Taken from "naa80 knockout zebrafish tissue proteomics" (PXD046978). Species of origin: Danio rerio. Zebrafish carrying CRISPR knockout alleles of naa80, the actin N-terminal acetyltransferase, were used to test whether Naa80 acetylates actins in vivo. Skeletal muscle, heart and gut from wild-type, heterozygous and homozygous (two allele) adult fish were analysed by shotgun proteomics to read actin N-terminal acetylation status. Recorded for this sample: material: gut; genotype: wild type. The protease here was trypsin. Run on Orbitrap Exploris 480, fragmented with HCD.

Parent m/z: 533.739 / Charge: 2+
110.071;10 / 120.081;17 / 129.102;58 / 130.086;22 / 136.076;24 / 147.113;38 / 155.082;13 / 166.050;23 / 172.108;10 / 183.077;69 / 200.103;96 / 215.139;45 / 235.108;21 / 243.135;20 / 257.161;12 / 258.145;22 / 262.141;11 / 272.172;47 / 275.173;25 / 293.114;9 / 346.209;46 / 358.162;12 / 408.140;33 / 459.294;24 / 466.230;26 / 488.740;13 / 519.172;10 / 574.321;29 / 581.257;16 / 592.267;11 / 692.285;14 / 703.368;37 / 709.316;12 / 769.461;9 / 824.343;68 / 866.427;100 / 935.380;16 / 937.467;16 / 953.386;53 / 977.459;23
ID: IEDQDGFDK
ID confidence: confident
Formula: C45H67N11O19
Matched intensity: 37%
Termini: one end was not made by the enzyme
Residues whose order the peaks leave open: G6-F7
Labelled peaks: y7 824.343 | y1-H2O 129.102 | y8 953.386 | a2 215.139 | y1 147.113 | y4 466.230 | y1-NH3 130.086 | b2 243.135 | Imm-F 120.081 | y5 581.257 | y8-H2O 935.380 | y6-NH3 692.285 | y6 709.316 | b3 358.162 | y2 262.141